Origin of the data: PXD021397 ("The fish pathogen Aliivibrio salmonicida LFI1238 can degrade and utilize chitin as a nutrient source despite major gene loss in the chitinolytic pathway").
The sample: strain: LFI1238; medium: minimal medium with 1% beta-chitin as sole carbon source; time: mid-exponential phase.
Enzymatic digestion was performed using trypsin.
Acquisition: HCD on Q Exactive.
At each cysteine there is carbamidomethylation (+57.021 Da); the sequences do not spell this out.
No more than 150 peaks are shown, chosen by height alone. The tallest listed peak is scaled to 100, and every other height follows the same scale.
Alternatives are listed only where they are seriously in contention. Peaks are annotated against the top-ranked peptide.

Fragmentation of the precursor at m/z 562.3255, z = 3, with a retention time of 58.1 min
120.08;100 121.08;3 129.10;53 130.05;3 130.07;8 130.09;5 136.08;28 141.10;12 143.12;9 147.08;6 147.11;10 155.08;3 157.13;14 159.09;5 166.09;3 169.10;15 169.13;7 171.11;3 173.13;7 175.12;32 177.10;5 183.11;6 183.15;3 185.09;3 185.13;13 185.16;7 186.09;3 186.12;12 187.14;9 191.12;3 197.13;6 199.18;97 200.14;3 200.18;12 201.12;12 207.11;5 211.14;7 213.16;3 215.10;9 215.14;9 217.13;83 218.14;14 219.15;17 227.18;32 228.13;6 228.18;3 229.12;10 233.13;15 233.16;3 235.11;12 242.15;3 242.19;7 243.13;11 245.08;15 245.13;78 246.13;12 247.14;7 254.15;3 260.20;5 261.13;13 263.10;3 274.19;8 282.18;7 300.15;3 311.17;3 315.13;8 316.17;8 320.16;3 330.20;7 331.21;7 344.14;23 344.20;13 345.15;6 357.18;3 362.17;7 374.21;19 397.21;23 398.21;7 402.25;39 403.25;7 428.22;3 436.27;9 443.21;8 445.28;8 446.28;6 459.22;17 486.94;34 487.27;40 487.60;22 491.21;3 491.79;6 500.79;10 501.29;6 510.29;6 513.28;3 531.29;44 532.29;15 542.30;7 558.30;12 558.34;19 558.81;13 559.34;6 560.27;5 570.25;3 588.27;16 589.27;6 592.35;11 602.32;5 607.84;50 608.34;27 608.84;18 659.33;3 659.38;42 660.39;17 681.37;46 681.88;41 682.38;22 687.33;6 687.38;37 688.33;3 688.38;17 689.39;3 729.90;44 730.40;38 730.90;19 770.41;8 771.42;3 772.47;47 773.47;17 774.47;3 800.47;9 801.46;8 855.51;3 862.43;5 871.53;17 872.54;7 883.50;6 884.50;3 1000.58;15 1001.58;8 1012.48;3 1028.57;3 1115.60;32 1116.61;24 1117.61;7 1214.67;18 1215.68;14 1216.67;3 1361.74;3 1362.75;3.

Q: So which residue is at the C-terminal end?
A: Residue: arginine (R).

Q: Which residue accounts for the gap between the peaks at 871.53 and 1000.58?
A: A residue mass of 129.04, that of glutamate (E), matches the observed gap of 129.05.

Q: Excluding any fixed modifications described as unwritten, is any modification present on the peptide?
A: No, nothing to report.

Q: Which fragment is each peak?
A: {"175.12": "y1 +R", "274.19": "y2 +V", "331.21": "y3 +G", "402.25": "y4 +A", "531.29": "y5 +E", "659.38": "y6 +K", "330.20": "y6++", "772.47": "y7 +L", "871.53": "y8 +V", "436.27": "y8++", "1000.58": "y9 +E", "500.79": "y9++", "1115.60": "y10 +D", "558.30": "y10++", "1214.67": "y11 +V", "607.84": "y11++", "1361.74": "y12 +F", "681.37": "y12++", "729.90": "y13++ +P", "486.94": "y13+++", "227.18": "b2 +IL", "513.28": "y5-H2O", "491.79": "y9-H2O++", "199.18": "a2", "183.15": "internal-LP-CO", "185.16": "internal-VL-CO", "201.12": "internal-EV-CO", "211.14": "internal-LP", "213.16": "internal-VL", "215.10": "internal-VD", "217.13": "internal-PF-CO", "219.15": "internal-FV-CO", "228.13": "internal-AGV", "229.12": "internal-EV", "242.19": "internal-LK", "245.08": "internal-DE", "245.13": "internal-PF", "247.14": "internal-FV", "344.14": "internal-VDE", "344.20": "internal-PFV", "357.18": "internal-EAGV", "362.17": "internal-FVD", "443.21": "internal-VDEV", "459.22": "internal-PFVD", "491.21": "internal-FVDE", "588.27": "internal-PFVDE", "687.33": "internal-PFVDEV", "120.08": "F immonium", "121.08": "F immonium isotope", "200.18": "a2 isotope", "218.14": "internal-PF-CO isotope", "228.18": "b2 isotope", "246.13": "internal-PF isotope", "345.15": "internal-VDE isotope", "403.25": "y4 isotope", "487.27": "y13+++ isotope", "487.60": "y13+++ 2nd isotope", "501.29": "y9++ isotope", "532.29": "y5 isotope", "558.81": "y10++ isotope", "589.27": "internal-PFVDE isotope", "608.34": "y11++ isotope", "608.84": "y11++ 2nd isotope", "660.39": "y6 isotope", "681.88": "y12++ isotope", "682.38": "y12++ 2nd isotope", "688.33": "internal-PFVDEV isotope", "730.40": "y13++ isotope", "730.90": "y13++ 2nd isotope", "773.47": "y7 isotope", "774.47": "y7 2nd isotope", "872.54": "y8 isotope", "1001.58": "y9 isotope", "1116.61": "y10 isotope", "1117.61": "y10 2nd isotope", "1215.68": "y11 isotope", "1216.67": "y11 2nd isotope", "1362.75": "y12 isotope"}

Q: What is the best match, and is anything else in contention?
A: ILPFVDEVLKEAGVR
Estimated probability: 0.99
Alternatives: none found
Looks chimeric with: M[Oxidation]IIPALDLIEGQVVR/3 at m/z 561.66, with b2 261.13, b3 374.21, b5 542.30, y6 687.38, b7 770.41, b8 883.50, y9 1028.57